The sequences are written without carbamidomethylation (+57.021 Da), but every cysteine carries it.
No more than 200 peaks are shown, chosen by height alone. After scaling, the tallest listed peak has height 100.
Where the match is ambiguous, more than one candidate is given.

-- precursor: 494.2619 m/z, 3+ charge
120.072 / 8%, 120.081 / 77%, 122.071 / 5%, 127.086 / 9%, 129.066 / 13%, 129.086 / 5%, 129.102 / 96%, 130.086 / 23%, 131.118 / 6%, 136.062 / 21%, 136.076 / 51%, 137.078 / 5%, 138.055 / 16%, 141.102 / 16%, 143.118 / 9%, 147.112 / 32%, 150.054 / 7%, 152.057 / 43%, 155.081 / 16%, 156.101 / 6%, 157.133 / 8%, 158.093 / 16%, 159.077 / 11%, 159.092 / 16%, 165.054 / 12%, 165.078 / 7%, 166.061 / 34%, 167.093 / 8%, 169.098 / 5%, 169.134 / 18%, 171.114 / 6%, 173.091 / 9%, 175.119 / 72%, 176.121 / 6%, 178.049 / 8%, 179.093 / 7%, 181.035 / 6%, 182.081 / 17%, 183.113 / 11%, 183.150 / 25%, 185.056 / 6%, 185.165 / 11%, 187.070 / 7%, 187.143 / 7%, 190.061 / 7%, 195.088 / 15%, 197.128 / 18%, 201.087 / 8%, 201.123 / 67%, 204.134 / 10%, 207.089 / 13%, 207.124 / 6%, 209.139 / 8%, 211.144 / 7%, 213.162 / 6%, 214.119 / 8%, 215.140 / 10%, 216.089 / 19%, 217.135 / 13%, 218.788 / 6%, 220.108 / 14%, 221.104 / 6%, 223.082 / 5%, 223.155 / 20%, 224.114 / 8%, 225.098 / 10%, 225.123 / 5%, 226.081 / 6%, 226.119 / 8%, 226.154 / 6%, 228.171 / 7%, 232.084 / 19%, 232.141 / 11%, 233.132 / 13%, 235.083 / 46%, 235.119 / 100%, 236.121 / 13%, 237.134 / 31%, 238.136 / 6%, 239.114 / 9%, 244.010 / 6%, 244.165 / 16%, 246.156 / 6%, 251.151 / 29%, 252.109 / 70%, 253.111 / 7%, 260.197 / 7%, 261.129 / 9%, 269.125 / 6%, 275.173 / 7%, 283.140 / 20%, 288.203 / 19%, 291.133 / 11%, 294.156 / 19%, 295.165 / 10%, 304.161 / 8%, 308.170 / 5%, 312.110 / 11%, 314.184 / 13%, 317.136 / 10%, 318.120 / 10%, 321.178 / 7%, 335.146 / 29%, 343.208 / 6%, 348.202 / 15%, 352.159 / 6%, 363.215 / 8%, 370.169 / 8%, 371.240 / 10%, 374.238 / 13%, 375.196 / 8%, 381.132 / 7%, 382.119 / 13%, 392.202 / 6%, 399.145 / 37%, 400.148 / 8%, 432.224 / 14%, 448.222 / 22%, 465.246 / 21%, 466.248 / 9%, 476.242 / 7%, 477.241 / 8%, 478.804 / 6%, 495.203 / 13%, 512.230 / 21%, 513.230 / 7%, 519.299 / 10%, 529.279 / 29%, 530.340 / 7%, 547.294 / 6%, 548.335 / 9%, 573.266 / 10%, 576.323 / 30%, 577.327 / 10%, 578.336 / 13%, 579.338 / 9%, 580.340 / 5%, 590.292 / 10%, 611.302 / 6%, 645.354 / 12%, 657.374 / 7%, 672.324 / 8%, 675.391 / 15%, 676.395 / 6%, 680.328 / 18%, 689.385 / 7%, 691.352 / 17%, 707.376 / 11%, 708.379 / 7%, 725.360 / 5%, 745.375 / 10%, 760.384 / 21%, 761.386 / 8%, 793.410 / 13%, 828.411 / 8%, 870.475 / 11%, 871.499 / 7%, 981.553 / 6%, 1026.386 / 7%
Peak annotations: 136.076 imm. Y, 137.078 imm. Y M+1, 182.081 y1, 224.114 a2, 235.083 b2-17, 252.109 b2, 253.111 b2 M+1, 295.165 y2, 335.146 b3-64, 381.132 b3-18, 382.119 b3-17, 399.145 b3, 400.148 b3 M+1, 432.224 y3, 512.230 b4, 513.230 b4 M+1, 529.279 y4, 611.302 b5, 657.374 y5, 870.475 y8
What it could be:
1) NHM(ox)LVGGVKPHLY (prob. 99%)
Mods: oxidation on M3
Mass error: -1.2 ppm
Bond coverage: 9 of 12
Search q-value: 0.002
Organism: Proteus mirabilis

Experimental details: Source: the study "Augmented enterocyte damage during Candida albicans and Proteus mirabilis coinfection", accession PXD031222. Organisms in this study: Candida albicans and Proteus mirabilis HI4320. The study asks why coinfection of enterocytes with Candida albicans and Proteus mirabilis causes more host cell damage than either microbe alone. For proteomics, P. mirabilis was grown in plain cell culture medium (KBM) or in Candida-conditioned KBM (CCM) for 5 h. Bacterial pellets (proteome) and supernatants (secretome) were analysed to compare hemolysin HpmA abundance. Recorded for this sample: strain: HI4320; medium: KBM cell culture medium; treatment: none (unconditioned medium); time: 5 h. Protein cleavage by trypsin. Instrument of acquisition: Q Exactive HF.